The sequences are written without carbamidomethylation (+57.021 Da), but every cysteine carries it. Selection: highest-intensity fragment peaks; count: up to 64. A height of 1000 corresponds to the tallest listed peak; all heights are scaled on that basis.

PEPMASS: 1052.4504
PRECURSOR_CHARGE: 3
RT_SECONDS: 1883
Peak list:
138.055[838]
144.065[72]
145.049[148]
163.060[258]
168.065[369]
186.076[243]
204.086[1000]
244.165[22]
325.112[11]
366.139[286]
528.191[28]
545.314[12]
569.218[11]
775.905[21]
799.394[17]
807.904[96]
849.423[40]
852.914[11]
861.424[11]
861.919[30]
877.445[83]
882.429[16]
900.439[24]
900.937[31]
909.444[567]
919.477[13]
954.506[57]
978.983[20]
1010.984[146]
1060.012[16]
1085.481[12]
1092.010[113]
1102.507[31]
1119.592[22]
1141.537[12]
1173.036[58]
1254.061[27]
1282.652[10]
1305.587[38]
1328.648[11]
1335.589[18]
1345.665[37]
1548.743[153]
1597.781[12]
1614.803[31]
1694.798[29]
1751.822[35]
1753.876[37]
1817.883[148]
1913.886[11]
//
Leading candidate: FAN(+1540.53)YSIM(+15.99)NLQNRK
Estimated confidence: highly likely
Backbone bonds with an ion: 4 of 12 | Organism: Mus musculus | Neutral mass: 3154.329 Da
Assignments: 138.055 is HexNAc fragment, 144.065 is HexNAc fragment, 168.065 is HexNAc-2H2O, 186.076 is HexNAc-H2O, 204.086 is HexNAc, 366.139 is HexHexNAc, 528.191 is Hex2HexNAc, 545.314 is y(4), 807.904 is Y0(2+), 909.444 is Y1(2+), 919.477 is y(7), 1010.984 is Y2(2+), 1092.010 is Y3(2+), 1119.592 is y(9), 1173.036 is Y4(2+), 1254.061 is Y5(2+), 1282.652 is y(10), 1614.803 is Y0, 1817.883 is Y1

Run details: Organism of origin: Mus musculus. The study identifies PSD95-associated proteins in excitatory versus inhibitory neurons of mouse brain. A Cre-dependent PSD95-GFP knock-in was expressed in CaMKII-positive excitatory or vGAT-positive inhibitory neurons, and PSD95 complexes were pulled down with a GFP nanobody for proteomic analysis. Experimental condition: genotype: PSD95-GFP knock-in, Cre in CaMKII excitatory neurons; neuron type: excitatory; extract: GFP nanobody pull-down of PSD95 complexes. Digestion protease: trypsin. Instrument and fragmentation method: LTQ, HCD.